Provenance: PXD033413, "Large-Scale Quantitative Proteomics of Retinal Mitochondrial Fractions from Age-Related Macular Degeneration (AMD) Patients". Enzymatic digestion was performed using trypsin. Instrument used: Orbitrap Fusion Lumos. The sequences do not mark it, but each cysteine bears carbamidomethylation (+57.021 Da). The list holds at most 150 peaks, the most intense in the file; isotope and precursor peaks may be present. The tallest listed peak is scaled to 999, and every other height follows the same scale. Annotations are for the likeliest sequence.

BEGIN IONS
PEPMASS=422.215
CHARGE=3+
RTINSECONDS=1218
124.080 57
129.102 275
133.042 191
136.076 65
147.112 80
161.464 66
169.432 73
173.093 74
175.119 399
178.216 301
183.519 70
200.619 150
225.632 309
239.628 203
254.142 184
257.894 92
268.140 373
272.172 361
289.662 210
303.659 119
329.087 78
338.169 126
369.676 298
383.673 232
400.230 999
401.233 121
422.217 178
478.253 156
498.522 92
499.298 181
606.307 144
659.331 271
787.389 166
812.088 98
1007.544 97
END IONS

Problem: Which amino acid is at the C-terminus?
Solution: The residue is arginine (R).

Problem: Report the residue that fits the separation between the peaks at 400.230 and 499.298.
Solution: Spacing 99.068 -> valine (V), residue mass 99.068.

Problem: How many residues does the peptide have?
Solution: A total of 11 residues.

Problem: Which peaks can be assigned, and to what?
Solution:
y1	175.12
y3	400.23
y3^2	200.62
y4	499.30
y5	659.33
y7	787.39
b4	478.25
b4^2	239.63
b5^2	268.14
b6	606.31
b6^2	303.66
b7^2	383.67
parent^3	422.22
imm C(cam)	133.04
y3 isotope	401.23

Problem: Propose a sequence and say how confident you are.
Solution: SRPHGACVPQR
Reliability: 99%
Other contenders: none in contention

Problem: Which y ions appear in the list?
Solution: y1, y3, y4, y5 and y7.

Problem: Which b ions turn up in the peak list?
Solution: b4, b5, b6 and b7.

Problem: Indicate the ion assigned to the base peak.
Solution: The signal at m/z 400.230 corresponds to y3, namely the last 3 residues (PQR), charge 1+.